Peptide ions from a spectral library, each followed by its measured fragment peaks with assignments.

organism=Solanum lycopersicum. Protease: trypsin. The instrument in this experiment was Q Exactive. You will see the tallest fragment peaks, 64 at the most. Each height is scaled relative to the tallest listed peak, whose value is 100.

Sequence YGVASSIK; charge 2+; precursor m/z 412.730
110.071:6
119.049:9
120.073:2
120.081:54
129.102:18 (y1-H2O)
130.086:9 (y1-NH3)
136.076:100 (Y immonium)
147.044:6
147.113:19 (y1)
148.076:2
157.097:2 (int GV)
157.133:6
158.093:2
165.103:3
173.128:2
175.119:15
191.118:3
193.097:6 (a2)
204.134:3
221.091:11 (b2)
226.118:2
228.098:3 (int ASS-H2O)
228.134:2 (int GVA)
242.149:2
246.107:2 (int ASS)
246.180:2
258.143:2 (int VAS)
260.196:3 (y2)
270.146:2
334.184:2
347.229:5 (y3)
384.190:3
385.256:19
434.263:5 (y4)
487.290:2 (y5-H2O)
505.300:17 (y5)
545.345:2
562.275:2
589.350:2
604.367:7 (y6)
639.331:9
661.386:21 (y7)
Posterior probability: 0.99